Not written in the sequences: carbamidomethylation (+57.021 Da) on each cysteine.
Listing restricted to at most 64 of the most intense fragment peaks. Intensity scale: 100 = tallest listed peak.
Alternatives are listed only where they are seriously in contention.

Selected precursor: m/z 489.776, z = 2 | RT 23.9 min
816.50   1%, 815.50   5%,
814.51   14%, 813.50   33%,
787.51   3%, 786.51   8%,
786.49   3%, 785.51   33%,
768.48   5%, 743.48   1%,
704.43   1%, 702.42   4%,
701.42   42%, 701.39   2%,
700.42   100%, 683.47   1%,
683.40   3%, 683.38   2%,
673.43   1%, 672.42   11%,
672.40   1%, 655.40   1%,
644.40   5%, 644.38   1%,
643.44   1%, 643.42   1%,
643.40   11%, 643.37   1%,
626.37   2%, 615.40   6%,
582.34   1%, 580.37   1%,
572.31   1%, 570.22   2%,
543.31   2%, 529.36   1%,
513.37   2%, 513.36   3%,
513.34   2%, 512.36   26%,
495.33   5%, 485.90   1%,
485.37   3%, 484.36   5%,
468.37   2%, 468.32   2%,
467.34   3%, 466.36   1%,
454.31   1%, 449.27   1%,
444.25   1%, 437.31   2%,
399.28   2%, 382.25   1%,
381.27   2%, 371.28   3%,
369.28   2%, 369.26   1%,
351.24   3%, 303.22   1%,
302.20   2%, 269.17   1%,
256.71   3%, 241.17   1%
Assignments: 700.42 [b6+]; 785.51 [a7+]; 813.50 [b7+]; 512.36 [b4+]; 814.51 [b7+ iso1]; 672.42 [a6+]; 643.40 [b5+]; 615.40 [a5+]; 484.36 [a4+]; 495.33 [b4-NH3+]; 683.40 [b6-NH3+]; 371.28 [a3+]; 467.34 [y4+]; 626.37 [b5-NH3+]; 701.39 [b6+ iso1]; 513.34 [b4+ iso1]
Possible sequences:
- RELLMGIF - 99%
Mods: none
Chemical formula: C45H75N11O11S
Monoisotopic mass: 977.5368 Da
Share of listed intensity explained: 65%
Bonds covered: 4 of 7
Source protein: ATP-dependent RNA helicase DHH1 (DHH1, P39517)
Protein positions: 55-62
Stretches of unproven order: R1-L4

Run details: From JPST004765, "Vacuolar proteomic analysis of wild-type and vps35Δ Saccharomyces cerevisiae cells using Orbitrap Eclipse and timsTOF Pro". Material from Saccharomyces cerevisiae was analysed. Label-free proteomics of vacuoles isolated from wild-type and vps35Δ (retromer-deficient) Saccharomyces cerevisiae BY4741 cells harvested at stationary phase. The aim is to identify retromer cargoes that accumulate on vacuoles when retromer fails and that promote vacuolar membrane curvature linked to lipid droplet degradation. Recorded for this sample: strain: BY4741; material: isolated vacuoles; genotype: vps35 deletion; time: stationary phase. The digestion used trypsin. MS2 resolution: low (0.5 m/z tolerance).